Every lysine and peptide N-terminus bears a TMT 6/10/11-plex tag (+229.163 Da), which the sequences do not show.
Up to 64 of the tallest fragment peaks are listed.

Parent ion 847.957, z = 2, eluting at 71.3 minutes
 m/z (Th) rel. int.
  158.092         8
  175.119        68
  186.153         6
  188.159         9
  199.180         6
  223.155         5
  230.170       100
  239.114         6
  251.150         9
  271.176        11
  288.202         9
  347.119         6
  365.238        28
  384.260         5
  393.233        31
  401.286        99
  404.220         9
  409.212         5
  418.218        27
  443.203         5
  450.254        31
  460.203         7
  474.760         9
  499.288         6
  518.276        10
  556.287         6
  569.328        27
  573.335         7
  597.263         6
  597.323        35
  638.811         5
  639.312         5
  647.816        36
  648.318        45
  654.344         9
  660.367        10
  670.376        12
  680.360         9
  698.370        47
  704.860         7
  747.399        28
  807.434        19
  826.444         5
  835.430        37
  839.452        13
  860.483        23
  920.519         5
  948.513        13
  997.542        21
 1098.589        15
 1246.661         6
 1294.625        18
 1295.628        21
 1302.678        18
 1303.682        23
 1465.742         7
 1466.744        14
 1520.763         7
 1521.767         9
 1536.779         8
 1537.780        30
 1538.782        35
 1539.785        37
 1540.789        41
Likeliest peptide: YGFTHLSSGDLLR
Assignment confidence: firm
Mods: only the fixed ones
Elemental formula: C74[13C]4H120N19[15N]O22
Calculated monoisotopic mass: 1693.8991 Da
Cleavages seen: 11 of 12
Matched peaks:
230.17,intact tag
401.29,y3
175.12,y1
698.37,b4
648.32,b10++ isotope
835.43,b5
647.82,b10++
597.32,b3
393.23,b1
450.25,b2
747.40,y7
365.24,a1
569.33,a3
1303.68,y12 isotope
860.48,y8
997.54,y9
1295.63,b10 isotope
807.43,a5
1302.68,y12
1294.63,b10
1098.59,y10
948.51,b6
670.38,a4
271.18,y2-NH3
518.28,b7++
660.37,y6
474.76,b6++
288.20,y2
680.36,b4-H2O
251.15,internal HL
158.09,y1-NH3
573.34,y5
347.12,internal SSGD
239.11,internal TH
499.29,y4-NH3
443.20,internal GFTH
639.31,b10-H2O++ isotope
223.16,internal HL-CO
638.81,b10-H2O++
920.52,a6
384.26,y3-NH3

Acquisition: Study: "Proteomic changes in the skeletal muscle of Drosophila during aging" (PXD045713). Taxonomy: Drosophila melanogaster. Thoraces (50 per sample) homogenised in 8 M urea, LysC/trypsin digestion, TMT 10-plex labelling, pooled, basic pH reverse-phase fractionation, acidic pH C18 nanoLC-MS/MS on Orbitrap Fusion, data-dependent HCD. Sample conditions: run type: fraction series; strain: w1118; material: thorax (skeletal muscle), male; mixed conditions: age 1 week and 8 weeks; fraction: 3. Digestion of the proteins employed trypsin. Precursors were fragmented using HCD; instrument: Orbitrap Fusion.